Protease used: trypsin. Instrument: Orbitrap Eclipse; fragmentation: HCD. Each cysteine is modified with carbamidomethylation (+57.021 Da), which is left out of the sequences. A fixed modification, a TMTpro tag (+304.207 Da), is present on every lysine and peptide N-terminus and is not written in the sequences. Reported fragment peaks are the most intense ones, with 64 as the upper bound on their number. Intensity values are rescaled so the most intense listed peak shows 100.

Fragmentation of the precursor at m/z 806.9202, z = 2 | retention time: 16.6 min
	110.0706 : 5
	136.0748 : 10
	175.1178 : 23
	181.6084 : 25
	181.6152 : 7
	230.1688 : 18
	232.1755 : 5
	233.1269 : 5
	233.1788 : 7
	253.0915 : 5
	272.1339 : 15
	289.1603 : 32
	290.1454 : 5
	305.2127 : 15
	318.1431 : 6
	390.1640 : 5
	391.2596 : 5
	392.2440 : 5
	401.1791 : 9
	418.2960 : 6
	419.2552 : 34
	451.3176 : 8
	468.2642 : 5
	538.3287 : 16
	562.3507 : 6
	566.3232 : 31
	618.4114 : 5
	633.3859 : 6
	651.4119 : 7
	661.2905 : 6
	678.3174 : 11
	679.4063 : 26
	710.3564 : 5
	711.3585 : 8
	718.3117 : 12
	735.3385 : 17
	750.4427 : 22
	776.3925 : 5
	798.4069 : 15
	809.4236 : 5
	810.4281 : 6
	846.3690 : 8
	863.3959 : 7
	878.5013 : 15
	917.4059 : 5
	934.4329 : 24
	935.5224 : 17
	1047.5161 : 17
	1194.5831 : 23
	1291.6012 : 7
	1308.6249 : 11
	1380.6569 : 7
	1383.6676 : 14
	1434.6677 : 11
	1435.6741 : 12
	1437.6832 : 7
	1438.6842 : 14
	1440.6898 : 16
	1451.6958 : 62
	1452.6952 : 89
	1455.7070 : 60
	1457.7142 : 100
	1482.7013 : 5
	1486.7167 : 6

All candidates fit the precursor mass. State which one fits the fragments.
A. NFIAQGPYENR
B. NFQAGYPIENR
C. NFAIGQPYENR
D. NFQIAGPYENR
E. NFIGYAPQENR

A: NFIAQGPYENR. The matched b and y ions number 14 for A, 6 for B, 10 for C, 10 for D and 8 for E.

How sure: 0.99
Labelled peaks: 419.2552 -> b1+; 289.1603 -> y2+; 566.3232 -> b2+; 679.4063 -> b3+; 934.4329 -> y8+; 175.1178 -> y1+; 1194.5831 -> y10+; 750.4427 -> b4+; 935.5224 -> b6+; 735.3385 -> y6+; 1047.5161 -> y9+; 538.3287 -> a2+; 878.5013 -> b5+; 798.4069 -> precursor-NH3++; 305.2127 -> intact tag; 272.1339 -> y2-NH3+; 718.3117 -> y6-NH3+; 678.3174 -> y5+; 136.0748 -> Imm-Y; 401.1791 -> y3-NH3+; 846.3690 -> y7-NH3+; 863.3959 -> y7+; 651.4119 -> a3+; 661.2905 -> y5-NH3+; 318.1431 -> int. GPY; 917.4059 -> y8-NH3+; 391.2596 -> a1+; 390.1640 -> int. PYE